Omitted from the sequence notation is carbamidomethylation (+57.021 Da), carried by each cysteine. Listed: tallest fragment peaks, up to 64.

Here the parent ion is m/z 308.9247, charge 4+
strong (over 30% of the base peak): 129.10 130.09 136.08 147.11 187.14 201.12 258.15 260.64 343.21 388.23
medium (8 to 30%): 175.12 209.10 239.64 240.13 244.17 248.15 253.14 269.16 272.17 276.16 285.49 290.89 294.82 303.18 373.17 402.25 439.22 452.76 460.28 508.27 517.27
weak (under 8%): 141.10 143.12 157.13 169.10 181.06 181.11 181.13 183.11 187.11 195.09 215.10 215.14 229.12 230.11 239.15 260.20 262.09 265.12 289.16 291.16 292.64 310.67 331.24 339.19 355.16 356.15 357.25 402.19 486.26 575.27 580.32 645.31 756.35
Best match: VTQHAHVEAIK
ID confidence: 99%
Modifications: none
Formula: C54H89N17O16
Calculated mass: 1231.6673 Da
Error: +1.9 ppm
Matched intensity: 27%
Bonds covered: 6 of 10
Observed mass: 1231.670 Da
Residues whose order the peaks leave open: V1-T2, H4-V7
Explained peaks:
mz,ion
129.10,y1-18
147.11,y1
201.12,b2
130.09,y1-17
452.76,y8^2
508.27,y9-17^2
460.28,y4
183.11,b2-18
260.20,y2
331.24,y3

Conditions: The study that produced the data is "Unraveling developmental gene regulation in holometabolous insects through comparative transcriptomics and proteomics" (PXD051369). The sample originates from Bombyx mori. Sample conditions: material: whole animal; time: pupa, day 3 post-pupation; stage: pupa. The digestion used trypsin. The instrument in this experiment was Orbitrap Exploris 480; ions were fragmented by HCD.